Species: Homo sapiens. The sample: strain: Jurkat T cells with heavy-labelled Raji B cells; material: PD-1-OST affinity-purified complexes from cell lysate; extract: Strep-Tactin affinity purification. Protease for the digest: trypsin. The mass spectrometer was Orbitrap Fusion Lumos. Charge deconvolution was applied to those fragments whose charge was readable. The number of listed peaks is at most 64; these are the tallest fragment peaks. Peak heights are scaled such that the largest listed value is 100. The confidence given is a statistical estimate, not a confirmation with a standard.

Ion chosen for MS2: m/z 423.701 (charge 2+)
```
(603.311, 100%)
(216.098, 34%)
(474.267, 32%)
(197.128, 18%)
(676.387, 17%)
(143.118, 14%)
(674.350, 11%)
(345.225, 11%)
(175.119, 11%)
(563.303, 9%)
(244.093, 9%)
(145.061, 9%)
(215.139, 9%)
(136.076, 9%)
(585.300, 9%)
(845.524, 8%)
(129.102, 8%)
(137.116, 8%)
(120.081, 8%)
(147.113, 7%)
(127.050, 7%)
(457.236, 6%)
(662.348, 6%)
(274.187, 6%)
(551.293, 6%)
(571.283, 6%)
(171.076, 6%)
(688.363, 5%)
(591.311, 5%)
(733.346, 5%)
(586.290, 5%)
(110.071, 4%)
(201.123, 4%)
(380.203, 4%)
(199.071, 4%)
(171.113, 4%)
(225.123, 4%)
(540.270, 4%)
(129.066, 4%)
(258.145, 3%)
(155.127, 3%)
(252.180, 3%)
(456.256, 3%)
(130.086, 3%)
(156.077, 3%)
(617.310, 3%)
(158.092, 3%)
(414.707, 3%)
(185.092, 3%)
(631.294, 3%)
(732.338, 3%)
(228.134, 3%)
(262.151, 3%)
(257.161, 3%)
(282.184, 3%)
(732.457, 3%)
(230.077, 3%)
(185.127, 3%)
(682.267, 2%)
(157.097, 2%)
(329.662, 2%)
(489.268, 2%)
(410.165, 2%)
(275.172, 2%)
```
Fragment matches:
175.119,y1
274.187,y2
345.225,y3
474.267,y4
603.311,y5
674.350,y6
244.093,b2
158.092,y1-NH3
257.161,y2-NH3
456.256,y4-H2O
457.236,y4-NH3
585.300,y5-H2O
586.290,y5-NH3
145.061,a1
216.098,a2
143.118,int. AV-CO
171.113,int. AV
Top candidate: [Carbamidomethyl]-DAEEAVR
Estimated confidence: 80%
Close rivals: D[Carbamidomethyl]AEEAVR 10%
Protein's organism: Homo sapiens | Observed mass: 845.387 Da